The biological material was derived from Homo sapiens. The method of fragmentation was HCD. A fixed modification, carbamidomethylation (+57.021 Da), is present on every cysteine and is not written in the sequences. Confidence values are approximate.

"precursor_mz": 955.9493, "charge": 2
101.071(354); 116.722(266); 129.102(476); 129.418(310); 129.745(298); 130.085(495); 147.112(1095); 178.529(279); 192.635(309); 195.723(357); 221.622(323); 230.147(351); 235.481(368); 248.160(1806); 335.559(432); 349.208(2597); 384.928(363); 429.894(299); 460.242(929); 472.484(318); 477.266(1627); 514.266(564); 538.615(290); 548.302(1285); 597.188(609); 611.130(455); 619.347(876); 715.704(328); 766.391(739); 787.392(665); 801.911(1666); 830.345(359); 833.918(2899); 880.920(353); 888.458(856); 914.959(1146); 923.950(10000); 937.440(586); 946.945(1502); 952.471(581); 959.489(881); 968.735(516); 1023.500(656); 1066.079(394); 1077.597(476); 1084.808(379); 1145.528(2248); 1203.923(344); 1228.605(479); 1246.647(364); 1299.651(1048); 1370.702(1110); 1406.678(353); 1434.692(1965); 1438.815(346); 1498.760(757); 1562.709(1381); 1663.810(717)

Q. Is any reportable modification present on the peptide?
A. The answer is yes: oxidation on M11.

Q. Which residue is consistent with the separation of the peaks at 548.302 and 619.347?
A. The match is alanine (A): gap 71.045, residue mass 71.037.

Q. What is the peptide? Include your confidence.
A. EDLRSWTAADM[Oxidation]AAQTTK
Probability correct: 0.99
Other contenders: none

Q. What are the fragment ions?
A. Q immonium at 101.071, y1-H2O at 129.102, y1-NH3 at 130.085, y1 at 147.112, y2-H2O at 230.147, y2 at 248.160, y3 at 349.208, y4-NH3 at 460.242, y4 at 477.266, b4 at 514.266, y5 at 548.302, y6 at 619.347, y7 at 766.391, y15++ at 833.918, prec-CH4SO++ at 923.950, prec-H2O++ at 946.945, y10-CH4SO at 959.489, b10 at 1145.528, b14 at 1562.709

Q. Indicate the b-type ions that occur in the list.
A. b4, b10 and b14.